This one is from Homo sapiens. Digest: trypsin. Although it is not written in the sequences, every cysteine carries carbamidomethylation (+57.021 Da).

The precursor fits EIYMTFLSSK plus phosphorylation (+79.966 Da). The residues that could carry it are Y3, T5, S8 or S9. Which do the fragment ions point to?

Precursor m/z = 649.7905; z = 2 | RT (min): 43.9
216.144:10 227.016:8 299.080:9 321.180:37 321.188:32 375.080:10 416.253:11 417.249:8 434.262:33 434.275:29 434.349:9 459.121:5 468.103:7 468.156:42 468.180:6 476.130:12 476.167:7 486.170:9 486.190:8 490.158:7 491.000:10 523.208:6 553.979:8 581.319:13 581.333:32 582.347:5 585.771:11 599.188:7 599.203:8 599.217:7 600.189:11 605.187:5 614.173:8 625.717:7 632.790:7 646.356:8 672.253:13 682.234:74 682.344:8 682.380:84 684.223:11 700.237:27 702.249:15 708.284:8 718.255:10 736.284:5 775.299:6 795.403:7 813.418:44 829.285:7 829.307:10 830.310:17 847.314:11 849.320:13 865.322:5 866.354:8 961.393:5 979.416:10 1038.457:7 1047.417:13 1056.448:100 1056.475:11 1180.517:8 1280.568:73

The modified site is Y3, giving EIY[Phospho]MTFLSSK. Judged by b3 at 486.170, y6 at 682.380 and y7 at 813.418, the fit is to Y3 and not to T5. Y3 accounts for y3 at 321.180, y6 at 682.380 and y7 at 813.418, which S8 cannot do. The fragment evidence, y3 at 321.180, y6 at 682.380 and y7 at 813.418, agrees with Y3 but not with S9.

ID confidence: confident, 99%
Peak identities:
321.180 → y3
434.262 → y4
581.333 → y5
682.380 → y6
813.418 → y7
1056.448 → y8
486.170 → b3
718.255 → b5
865.322 → b6
416.253 → y4-H2O
795.403 → y7-H2O
1038.457 → y8-H2O
468.156 → b3-H2O
599.188 → b4-H2O
700.237 → b5-H2O
847.314 → b6-H2O
1047.417 → b8-H2O
375.080 → Y[Phospho]M internal
476.130 → Y[Phospho]MT internal